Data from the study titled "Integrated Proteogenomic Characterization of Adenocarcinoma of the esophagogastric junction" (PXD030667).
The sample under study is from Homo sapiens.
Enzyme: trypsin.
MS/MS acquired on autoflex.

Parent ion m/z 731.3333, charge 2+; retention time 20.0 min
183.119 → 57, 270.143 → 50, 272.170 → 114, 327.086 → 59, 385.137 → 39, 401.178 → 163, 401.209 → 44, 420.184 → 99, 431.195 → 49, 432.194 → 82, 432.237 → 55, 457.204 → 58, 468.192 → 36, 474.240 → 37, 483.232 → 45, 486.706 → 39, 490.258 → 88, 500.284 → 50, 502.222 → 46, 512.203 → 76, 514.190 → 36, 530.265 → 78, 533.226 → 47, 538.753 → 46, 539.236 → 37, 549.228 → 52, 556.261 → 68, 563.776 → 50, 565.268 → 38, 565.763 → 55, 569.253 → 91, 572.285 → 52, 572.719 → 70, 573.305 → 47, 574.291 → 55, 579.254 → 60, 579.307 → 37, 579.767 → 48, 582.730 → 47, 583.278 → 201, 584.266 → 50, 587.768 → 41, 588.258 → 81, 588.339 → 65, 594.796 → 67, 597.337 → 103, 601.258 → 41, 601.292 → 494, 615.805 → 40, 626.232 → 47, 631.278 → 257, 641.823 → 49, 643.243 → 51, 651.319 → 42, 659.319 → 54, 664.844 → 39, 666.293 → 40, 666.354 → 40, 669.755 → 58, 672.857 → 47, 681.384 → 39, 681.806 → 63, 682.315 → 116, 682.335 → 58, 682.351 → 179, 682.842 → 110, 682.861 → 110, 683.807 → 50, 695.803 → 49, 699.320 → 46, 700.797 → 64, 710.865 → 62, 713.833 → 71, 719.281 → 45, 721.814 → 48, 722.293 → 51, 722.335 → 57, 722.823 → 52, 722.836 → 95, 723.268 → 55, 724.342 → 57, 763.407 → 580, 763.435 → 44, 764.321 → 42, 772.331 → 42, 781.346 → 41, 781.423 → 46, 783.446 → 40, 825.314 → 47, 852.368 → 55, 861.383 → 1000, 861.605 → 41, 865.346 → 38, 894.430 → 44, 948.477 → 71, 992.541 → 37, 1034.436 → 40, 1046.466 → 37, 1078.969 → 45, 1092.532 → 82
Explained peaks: y2 +PR (272.170), y3 +E (401.209), y4 +V (500.284), y5 +P (597.337), y6 +S[Phospho] (764.321), y7 +P (861.383), y7^2 (431.195), y9 +GQ (1046.466), y10^2 +Q (587.768), y11^2 +S (631.278), y12^2 +T (681.806), b6 (601.292), b8 +PS[Phospho] (865.346), y6-H3PO4 (666.354), y7-H3PO4 (763.407), y8-NH3^2 (486.706), y9-H3PO4 (948.477), y10-NH3^2 (579.254), b3-H2O (270.143), b6-H2O (583.278), b6-NH3 (584.266), b11-H3PO4 (1092.532), p-H3PO4^2 (682.351), p-H2O^2 (722.335), p-NH3^2 (722.823), SQGQ internal (401.178), p-H2O^2 13C (722.836)
Possible peptides:
1. VTSQGQPS[Phospho]PVEPR 99%
Elemental formula: C58H97N18O24P
Monoisotopic mass: 1460.6661 Da
Mass error: -9.6 ppm
Bond coverage: 10 of 12
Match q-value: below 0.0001
From protein: Ral GTPase-activating protein subunit alpha-2 (RALGAPA2, Q2PPJ7)
Protein positions: 1586-1598
Measured neutral mass: 1460.652 Da
Residues whose order the peaks leave open: G5-Q6, P12-R13